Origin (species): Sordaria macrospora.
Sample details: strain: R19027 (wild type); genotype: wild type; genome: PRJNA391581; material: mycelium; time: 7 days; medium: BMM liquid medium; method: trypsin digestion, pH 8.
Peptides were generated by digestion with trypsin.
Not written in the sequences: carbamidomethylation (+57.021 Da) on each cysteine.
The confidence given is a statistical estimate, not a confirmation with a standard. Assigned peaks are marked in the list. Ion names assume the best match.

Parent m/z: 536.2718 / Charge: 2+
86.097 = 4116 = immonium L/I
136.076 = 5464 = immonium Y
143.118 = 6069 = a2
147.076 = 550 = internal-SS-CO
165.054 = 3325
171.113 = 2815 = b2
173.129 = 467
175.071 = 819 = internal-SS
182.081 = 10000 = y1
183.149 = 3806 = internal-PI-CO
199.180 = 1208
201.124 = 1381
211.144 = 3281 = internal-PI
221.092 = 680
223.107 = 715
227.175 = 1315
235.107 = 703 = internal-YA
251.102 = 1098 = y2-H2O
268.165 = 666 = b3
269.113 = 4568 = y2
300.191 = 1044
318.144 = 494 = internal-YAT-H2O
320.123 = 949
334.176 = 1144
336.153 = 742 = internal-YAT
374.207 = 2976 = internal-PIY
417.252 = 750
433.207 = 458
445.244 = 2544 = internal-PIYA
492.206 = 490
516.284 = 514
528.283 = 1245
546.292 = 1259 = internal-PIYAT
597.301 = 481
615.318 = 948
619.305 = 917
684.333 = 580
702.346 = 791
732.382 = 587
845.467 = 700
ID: AVPIYATSSY (55%)
Measured neutral mass: 1070.529 Da